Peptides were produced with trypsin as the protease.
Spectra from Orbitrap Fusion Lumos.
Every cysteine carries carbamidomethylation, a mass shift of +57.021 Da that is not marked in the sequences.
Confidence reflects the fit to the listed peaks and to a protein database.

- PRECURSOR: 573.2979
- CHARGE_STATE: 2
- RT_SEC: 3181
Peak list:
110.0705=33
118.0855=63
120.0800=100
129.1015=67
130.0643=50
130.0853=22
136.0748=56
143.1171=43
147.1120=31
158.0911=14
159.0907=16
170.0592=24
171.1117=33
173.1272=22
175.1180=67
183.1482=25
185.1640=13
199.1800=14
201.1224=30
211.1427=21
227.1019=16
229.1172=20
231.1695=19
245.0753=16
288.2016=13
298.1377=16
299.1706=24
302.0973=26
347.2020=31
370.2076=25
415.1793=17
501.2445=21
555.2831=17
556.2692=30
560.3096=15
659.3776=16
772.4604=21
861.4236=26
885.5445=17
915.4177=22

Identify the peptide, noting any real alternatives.
VAQAMIDEGLV, confident, 99%

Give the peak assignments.
y1+ at 118.09; a2+ at 143.12; b2+ at 171.11; y2+ at 231.17; b3+ at 299.17; internal-DEG at 302.10; b4+ at 370.21; internal-IDEG at 415.18; b5+ at 501.24; b9+ at 915.42

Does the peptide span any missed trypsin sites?
Zero.